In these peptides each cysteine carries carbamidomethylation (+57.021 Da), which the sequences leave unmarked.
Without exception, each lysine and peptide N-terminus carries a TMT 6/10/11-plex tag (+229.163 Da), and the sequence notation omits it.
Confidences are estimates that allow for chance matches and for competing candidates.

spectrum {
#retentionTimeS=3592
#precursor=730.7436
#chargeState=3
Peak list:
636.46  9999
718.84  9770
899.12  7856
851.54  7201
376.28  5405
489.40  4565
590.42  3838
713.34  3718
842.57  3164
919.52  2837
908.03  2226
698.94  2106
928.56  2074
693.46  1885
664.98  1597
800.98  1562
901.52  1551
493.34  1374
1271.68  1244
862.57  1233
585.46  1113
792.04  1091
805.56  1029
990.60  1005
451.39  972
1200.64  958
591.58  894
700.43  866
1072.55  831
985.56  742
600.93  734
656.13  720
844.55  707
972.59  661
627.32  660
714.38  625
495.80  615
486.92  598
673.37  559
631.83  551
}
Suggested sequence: ELLQSQGSQAGGSQTLK (secure, 99%)
Molecular formula: C87[13C]8H162N24[15N]2O32
Calculated monoisotopic mass: 2189.2058 Da
Mass error: +1.5 ppm
Matched intensity: 83%
Cleavages seen: 12 of 16
Protein: Septin-6 (SEPTIN6, Q14141)
Position in protein: 404-420
Protein's organism: Homo sapiens
Precursor neutral mass: 2189.209 Da
Cleavage: one end was not made by the enzyme
Order not shown by the fragments: E1-L3, S5-Q6, S13-Q14
Labelled peaks:
y1	376.28
y2	489.40
y3	590.42
y5	805.56
y6	862.57
y7	919.52
y8	990.60
y8++	495.80
y11++	631.83
b3	585.46
b4	713.34
b6	928.56
b7	985.56
b7++	493.34
b8	1072.55
b9	1200.64
b9++	600.93
b10	1271.68
b10++	636.46
b11++	664.98
b12++	693.46
b14++	800.98
b15++	851.54
y4-H2O	700.43
y6-H2O	844.55
y7-H2O	901.52
y8-H2O	972.59
y8-H2O++	486.92
b10-H2O++	627.32
b11-H2O++	656.13
b14-H2O++	792.04
b15-H2O++	842.57
b16-H2O++	899.12
y3 M+1	591.58
b4 M+1	714.38

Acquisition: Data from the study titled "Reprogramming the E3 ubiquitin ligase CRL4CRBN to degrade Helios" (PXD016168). Sample: Homo sapiens. The peptides come from proteins digested with trypsin. Instrument used: Orbitrap Fusion Lumos. Fragmentation used: CID. MS2 resolution: low (0.5 m/z tolerance).